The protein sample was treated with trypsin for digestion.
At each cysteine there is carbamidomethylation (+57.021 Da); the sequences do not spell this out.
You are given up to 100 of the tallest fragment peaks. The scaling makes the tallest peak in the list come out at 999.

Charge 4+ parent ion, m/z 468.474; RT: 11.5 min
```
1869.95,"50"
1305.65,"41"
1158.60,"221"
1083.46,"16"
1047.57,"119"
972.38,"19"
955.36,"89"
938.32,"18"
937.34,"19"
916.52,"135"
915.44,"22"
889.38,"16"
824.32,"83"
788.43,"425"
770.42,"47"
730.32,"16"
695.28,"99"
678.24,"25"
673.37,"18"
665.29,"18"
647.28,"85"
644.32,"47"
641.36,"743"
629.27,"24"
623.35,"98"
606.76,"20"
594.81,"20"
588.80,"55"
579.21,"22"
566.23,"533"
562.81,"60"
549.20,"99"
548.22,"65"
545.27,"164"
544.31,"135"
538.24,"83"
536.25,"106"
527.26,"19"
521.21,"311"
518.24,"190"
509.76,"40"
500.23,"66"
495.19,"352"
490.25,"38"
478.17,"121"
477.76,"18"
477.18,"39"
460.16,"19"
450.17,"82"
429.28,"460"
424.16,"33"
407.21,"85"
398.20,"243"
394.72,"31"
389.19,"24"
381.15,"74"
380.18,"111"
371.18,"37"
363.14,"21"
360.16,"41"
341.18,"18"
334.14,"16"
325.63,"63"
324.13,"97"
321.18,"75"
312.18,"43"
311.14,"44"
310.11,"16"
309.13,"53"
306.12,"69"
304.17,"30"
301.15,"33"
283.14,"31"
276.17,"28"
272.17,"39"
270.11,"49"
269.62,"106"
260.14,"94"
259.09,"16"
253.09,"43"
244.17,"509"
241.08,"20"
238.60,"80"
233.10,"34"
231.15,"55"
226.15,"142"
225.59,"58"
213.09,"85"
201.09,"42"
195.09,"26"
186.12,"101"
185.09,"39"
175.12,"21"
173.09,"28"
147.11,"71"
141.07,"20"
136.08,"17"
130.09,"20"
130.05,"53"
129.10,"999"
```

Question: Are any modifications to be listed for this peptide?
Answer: None.

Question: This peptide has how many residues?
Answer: Residues: 17.

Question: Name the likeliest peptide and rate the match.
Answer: ADHGNAEEMKFPDGKPK
Confidence: near certain, 99%

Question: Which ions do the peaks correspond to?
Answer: 129.10 = y1-H2O | 130.09 = y1-NH3 | 147.11 = y1 | 173.09 = internal AE-CO | 185.09 = internal PD-CO | 186.12 = internal GK | 195.09 = internal HG | 201.09 = internal AE | 213.09 = internal PD | 226.15 = y2-H2O | 241.08 = internal EE-H2O | 244.17 = y2 | 253.09 = internal DH | 259.09 = internal EE | 260.14 = internal MK | 276.17 = internal KF | 301.15 = internal DGK | 306.12 = b3-H2O | 309.13 = internal HGN | 310.11 = internal DHG | 312.18 = y6-H2O++ | 321.18 = y6++ | 324.13 = b3 | 360.16 = internal FPD | 363.14 = b4-H2O | 371.18 = internal EMK-H2O | 381.15 = b4 | 389.19 = internal EMK | 394.72 = y7++ | 398.20 = internal PDGK | 407.21 = internal MKF | 424.16 = internal DHGN | 429.28 = y4 | 477.18 = b5-H2O | 478.17 = b5-NH3 | 495.19 = b5 | 536.25 = internal EMKF | 538.24 = a6 | 544.31 = y5 | 548.22 = b6-H2O | 549.20 = b6-NH3 | 566.23 = b6 | 588.80 = y10++ | 606.76 = b11-H2O++ | 623.35 = y6-H2O | 641.36 = y6 | 644.32 = y11-H2O++ | 678.24 = b7-NH3 | 695.28 = b7 | 770.42 = y7-H2O | 788.43 = y7 | 824.32 = b8 | 916.52 = y8 | 937.34 = b9-H2O | 938.32 = b9-NH3 | 955.36 = b9 | 1047.57 = y9 | 1083.46 = b10 | 1158.60 = y10-H2O | 1305.65 = y11

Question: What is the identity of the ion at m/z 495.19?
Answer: The m/z 495.19 peak is b5, meaning the first 5 residues (ADHGN), charge 1+.

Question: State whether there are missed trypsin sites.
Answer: 1 missed, following K10.

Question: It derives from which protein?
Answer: 2,3-bisphosphoglycerate-independent phosphoglycerate mutase (SMACR_03693, A0A8S9A4J1), residues 447 to 463.